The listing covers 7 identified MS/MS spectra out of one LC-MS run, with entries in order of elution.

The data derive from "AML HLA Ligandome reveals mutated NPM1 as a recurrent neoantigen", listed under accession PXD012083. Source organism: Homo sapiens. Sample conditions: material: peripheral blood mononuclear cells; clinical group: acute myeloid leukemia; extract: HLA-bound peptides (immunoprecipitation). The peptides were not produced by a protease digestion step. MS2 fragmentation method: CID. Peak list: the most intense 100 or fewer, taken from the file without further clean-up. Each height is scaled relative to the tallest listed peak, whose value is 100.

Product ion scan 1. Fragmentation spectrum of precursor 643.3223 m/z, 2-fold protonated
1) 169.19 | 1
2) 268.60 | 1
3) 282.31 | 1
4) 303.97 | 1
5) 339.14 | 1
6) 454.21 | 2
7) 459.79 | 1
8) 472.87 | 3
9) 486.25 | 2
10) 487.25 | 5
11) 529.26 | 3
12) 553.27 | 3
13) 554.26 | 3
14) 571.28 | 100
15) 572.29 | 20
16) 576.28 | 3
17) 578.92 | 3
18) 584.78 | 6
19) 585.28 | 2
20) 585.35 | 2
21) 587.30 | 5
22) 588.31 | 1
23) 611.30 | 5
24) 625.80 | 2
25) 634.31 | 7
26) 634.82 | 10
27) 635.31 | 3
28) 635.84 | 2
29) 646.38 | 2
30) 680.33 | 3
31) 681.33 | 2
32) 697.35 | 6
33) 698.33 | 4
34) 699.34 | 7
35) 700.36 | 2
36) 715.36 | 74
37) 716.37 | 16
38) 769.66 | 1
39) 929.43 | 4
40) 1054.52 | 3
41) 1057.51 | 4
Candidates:
#1 VEKETQPGGQNV - 0.99
Monoisotopic mass: 1284.6310 Da
Taxon: Homo sapiens
Fragment ions: 571.28 (y6) | 699.34 (y7) | 929.43 (y9) | 1057.51 (y10) | 529.26 (y10^2) | 486.25 (b4) | 587.30 (b5) | 715.36 (b6) | 1054.52 (b10) | 584.78 (b11^2) | 554.26 (y6-NH3) | 697.35 (b6-H2O) | 698.33 (b6-NH3) | 576.28 (b11-NH3^2) | 634.31 (precursor-H2O^2) | 634.82 (precursor-NH3^2) | 454.21 (PGGQN internal) | 487.25 (KETQ internal) | 572.29 (y6 13C) | 585.28 (b11^2 13C) | 716.37 (b6 13C)

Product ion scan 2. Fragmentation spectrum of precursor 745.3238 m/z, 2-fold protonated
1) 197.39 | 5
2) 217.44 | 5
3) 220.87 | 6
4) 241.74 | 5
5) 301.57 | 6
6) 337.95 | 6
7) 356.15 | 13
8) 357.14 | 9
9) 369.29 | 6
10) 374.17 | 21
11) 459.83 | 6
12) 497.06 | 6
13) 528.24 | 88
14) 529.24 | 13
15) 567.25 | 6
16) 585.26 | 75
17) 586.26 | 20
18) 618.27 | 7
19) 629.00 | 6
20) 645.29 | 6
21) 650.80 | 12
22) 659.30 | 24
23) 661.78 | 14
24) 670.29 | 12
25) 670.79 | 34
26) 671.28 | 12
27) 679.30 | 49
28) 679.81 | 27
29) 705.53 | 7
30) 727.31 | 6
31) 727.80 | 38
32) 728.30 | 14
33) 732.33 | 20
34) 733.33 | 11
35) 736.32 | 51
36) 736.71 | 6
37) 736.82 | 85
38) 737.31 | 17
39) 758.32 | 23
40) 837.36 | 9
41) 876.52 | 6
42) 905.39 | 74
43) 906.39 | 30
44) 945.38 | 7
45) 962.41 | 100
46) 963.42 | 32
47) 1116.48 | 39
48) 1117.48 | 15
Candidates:
#1 GDSRGGGGNFGPGPGSN - 0.90
Monoisotopic mass: 1488.6342 Da
Taxon: Homo sapiens
Fragment ions: 374.17 (y4) | 528.24 (y6) | 585.26 (y7) | 732.33 (y8) | 659.30 (y15^2) | 758.32 (b9) | 905.39 (b10) | 962.41 (b11) | 1116.48 (b13) | 679.30 (b16^2) | 356.15 (y4-H2O) | 357.14 (y4-NH3) | 567.25 (y7-H2O) | 650.80 (y15-NH3^2) | 945.38 (b11-NH3) | 670.29 (b16-H2O^2) | 670.79 (b16-NH3^2) | 736.32 (precursor-H2O^2) | 736.82 (precursor-NH3^2) | 679.81 (b16^2 13C) | 733.33 (y8 13C) | 906.39 (b10 13C) | 963.42 (b11 13C) | 1117.48 (b13 13C)

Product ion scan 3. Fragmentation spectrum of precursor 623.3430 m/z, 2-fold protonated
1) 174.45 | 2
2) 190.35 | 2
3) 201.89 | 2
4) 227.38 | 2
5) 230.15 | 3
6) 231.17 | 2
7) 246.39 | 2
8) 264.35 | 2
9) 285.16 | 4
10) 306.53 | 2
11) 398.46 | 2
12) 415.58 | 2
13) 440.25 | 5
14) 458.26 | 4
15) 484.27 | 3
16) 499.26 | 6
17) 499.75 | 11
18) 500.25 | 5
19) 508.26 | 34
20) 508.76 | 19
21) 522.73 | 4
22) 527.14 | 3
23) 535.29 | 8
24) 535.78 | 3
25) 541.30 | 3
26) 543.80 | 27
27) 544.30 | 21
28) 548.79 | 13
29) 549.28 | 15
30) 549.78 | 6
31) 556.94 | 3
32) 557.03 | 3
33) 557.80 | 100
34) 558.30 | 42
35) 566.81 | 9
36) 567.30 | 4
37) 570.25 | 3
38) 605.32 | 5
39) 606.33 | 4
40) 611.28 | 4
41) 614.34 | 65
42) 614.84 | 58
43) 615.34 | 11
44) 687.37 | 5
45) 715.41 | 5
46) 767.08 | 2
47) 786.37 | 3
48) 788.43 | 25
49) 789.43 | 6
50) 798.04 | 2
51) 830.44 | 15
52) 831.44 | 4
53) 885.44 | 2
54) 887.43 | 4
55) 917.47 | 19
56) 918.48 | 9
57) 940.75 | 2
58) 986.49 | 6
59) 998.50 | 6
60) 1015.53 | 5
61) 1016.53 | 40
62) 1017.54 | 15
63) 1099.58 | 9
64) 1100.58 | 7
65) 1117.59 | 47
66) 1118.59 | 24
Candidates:
#1 KTVETRDGQVI - 0.99
Monoisotopic mass: 1244.6725 Da
Taxon: Homo sapiens
Fragment ions: 231.17 (y2) | 687.37 (y6) | 788.43 (y7) | 917.47 (y8) | 1016.53 (y9) | 1117.59 (y10) | 230.15 (b2) | 458.26 (b4) | 715.41 (b6) | 830.44 (b7) | 1015.53 (b9) | 508.26 (b9^2) | 557.80 (b10^2) | 1099.58 (y10-H2O) | 440.25 (b4-H2O) | 541.30 (b5-H2O) | 998.50 (b9-NH3) | 499.26 (b9-H2O^2) | 499.75 (b9-NH3^2) | 548.79 (b10-H2O^2) | 549.28 (b10-NH3^2) | 614.34 (precursor-H2O^2) | 285.16 (GQV internal) | 500.25 (b9-NH3^2 13C) | 508.76 (b9^2 13C) | 549.78 (b10-NH3^2 13C) | 558.30 (b10^2 13C) | 614.84 (precursor-H2O^2 13C) | 615.34 (precursor-H2O^2 13C2) | 789.43 (y7 13C) | 831.44 (b7 13C) | 1017.54 (y9 13C) | 1100.58 (y10-H2O 13C) | 1118.59 (y10 13C)

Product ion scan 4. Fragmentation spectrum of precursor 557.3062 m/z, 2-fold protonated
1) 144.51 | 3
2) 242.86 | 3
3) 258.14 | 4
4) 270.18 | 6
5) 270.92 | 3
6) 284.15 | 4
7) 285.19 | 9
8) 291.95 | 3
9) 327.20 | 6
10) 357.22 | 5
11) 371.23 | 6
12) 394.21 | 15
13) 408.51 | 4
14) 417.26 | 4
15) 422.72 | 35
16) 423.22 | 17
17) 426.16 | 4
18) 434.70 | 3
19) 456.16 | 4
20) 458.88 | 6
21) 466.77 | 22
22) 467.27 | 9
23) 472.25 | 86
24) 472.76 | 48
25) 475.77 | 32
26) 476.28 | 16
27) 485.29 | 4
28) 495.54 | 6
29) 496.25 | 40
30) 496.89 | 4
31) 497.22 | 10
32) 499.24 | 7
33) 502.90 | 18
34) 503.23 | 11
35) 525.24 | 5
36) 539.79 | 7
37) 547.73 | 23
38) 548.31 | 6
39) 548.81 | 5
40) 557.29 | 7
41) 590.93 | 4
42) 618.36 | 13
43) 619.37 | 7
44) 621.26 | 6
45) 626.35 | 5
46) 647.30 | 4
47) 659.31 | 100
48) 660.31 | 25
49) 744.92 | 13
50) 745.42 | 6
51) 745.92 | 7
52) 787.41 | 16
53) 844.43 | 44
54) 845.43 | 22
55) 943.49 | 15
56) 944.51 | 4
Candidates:
#1 GIVGKYGTRY - 0.99
Monoisotopic mass: 1112.5978 Da
Taxon: Homo sapiens
Fragment ions: 496.25 (y4) | 659.31 (y5) | 787.41 (y6) | 394.21 (y6^2) | 844.43 (y7) | 422.72 (y7^2) | 472.25 (y8^2) | 270.18 (b3) | 327.20 (b4) | 618.36 (b6) | 466.77 (b9^2) | 548.31 (precursor-H2O^2) | 285.19 (VGK internal) | 423.22 (y7^2 13C) | 467.27 (b9^2 13C) | 472.76 (y8^2 13C) | 548.81 (precursor-H2O^2 13C) | 845.43 (y7 13C)

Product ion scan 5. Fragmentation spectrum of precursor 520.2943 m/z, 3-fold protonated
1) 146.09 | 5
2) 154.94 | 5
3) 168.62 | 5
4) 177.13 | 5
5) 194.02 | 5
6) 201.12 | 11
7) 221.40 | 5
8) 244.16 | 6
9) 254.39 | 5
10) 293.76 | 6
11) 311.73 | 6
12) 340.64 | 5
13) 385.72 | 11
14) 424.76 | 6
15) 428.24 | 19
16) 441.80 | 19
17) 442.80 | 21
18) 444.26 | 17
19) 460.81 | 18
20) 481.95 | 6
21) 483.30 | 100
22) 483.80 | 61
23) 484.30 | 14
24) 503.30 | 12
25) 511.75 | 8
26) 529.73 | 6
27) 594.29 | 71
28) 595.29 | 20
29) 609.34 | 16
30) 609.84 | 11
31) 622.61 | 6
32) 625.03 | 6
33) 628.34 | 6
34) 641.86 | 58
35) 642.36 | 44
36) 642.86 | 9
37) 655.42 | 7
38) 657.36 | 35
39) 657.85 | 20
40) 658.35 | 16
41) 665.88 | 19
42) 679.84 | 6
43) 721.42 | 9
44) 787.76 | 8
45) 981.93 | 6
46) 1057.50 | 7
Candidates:
#1 DIIHDPGRGAPLAKV - 0.90
Monoisotopic mass: 1557.8627 Da
Taxon: Homo sapiens
Fragment ions: 655.42 (y7) | 483.30 (y10^2) | 609.34 (y12^2) | 665.88 (y13^2) | 444.26 (y13^3) | 481.95 (y14^3) | 594.29 (b5) | 657.36 (b13^2) | 201.12 (a2) | 483.80 (y10^2 13C) | 484.30 (y10^2 13C2) | 595.29 (b5 13C) | 609.84 (y12^2 13C) | 657.85 (b13^2 13C) | 658.35 (b13^2 13C2)

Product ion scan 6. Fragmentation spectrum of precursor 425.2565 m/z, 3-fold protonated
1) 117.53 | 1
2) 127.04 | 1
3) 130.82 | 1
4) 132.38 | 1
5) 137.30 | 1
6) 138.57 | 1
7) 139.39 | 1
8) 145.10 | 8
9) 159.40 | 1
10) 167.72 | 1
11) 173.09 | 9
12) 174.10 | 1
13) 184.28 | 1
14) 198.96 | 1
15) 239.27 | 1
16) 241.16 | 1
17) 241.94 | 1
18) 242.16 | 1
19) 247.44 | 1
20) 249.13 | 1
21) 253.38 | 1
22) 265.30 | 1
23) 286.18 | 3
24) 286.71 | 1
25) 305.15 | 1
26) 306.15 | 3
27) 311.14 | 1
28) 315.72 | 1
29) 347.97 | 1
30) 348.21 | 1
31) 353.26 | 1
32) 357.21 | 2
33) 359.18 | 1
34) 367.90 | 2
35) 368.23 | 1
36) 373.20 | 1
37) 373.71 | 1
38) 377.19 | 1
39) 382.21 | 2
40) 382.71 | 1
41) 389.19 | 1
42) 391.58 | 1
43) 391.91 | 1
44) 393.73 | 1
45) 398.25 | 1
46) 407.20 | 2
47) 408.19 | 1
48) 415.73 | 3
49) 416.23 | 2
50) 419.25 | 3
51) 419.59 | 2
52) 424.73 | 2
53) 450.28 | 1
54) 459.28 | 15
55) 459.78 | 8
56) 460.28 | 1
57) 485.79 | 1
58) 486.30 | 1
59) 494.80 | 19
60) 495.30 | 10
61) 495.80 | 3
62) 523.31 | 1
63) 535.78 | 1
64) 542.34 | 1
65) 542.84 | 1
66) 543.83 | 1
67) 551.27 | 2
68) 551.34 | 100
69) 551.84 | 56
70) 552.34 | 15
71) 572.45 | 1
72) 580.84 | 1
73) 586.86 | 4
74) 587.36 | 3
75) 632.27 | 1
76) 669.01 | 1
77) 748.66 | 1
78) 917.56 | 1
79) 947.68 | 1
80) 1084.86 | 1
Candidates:
#1 TALAPSTMKIKI - 0.90
Monoisotopic mass: 1272.7475 Da
Fragment ions: 459.28 (y8^2) | 494.80 (y9^2) | 551.34 (y10^2) | 367.90 (y10^3) | 586.86 (y11^2) | 391.58 (y11^3) | 173.09 (b2) | 286.18 (b3) | 357.21 (b4) | 485.79 (y9-H2O^2) | 542.34 (y10-H2O^2) | 145.10 (a2) | 419.25 (precursor-H2O^3) | 174.10 (b2 13C) | 368.23 (y10^3 13C) | 391.91 (y11^3 13C) | 419.59 (precursor-H2O^3 13C) | 459.78 (y8^2 13C) | 460.28 (y8^2 13C2) | 486.30 (y9-H2O^2 13C) | 495.30 (y9^2 13C) | 495.80 (y9^2 13C2) | 542.84 (y10-H2O^2 13C) | 551.84 (y10^2 13C) | 552.34 (y10^2 13C2) | 587.36 (y11^2 13C)

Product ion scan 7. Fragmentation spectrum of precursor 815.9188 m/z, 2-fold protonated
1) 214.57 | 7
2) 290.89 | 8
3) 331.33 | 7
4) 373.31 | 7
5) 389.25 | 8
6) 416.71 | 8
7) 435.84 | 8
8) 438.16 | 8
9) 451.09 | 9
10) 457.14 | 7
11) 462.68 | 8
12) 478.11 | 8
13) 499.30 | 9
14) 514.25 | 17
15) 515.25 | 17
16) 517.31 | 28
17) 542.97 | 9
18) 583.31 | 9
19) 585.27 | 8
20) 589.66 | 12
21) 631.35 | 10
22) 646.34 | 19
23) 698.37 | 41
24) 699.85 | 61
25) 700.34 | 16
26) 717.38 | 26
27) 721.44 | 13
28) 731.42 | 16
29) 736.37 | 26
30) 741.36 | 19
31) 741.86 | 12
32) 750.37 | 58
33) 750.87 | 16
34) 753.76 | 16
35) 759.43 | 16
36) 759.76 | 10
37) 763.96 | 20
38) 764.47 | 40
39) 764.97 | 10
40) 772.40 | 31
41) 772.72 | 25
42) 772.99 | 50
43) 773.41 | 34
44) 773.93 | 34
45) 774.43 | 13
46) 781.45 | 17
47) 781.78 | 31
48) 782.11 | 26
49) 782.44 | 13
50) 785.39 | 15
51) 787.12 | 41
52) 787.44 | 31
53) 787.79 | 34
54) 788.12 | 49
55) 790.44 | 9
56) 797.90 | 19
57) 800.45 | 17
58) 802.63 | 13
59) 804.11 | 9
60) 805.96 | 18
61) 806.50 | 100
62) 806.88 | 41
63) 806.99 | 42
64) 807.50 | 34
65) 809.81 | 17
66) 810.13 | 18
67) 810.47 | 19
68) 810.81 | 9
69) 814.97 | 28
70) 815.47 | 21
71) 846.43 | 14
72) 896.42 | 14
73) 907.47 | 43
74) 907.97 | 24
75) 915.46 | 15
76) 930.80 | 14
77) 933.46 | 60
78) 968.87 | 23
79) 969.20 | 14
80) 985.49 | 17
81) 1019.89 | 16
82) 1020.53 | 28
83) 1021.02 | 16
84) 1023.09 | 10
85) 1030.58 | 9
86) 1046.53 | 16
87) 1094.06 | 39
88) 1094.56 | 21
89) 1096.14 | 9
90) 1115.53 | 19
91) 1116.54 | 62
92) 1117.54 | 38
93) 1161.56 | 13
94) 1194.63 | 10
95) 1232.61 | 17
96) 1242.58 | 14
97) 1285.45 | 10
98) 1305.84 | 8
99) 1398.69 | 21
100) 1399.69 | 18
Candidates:
#1 ADLVADISEAEQRTI - 0.99
Monoisotopic mass: 1629.8210 Da
Taxon: Homo sapiens
Fragment ions: 389.25 (y3) | 517.31 (y4) | 646.34 (y5) | 717.38 (y6) | 846.43 (y7) | 933.46 (y8) | 1046.53 (y9) | 1161.56 (y10) | 1232.61 (y11) | 698.37 (b7) | 785.39 (b8) | 985.49 (b10) | 1242.58 (b12) | 1398.69 (b13) | 699.85 (b13^2) | 750.37 (b14^2) | 499.30 (y4-H2O) | 915.46 (y8-H2O) | 896.42 (b9-H2O) | 741.36 (b14-H2O^2) | 741.86 (b14-H2O^2 13C) | 750.87 (b14^2 13C) | 1399.69 (b13 13C)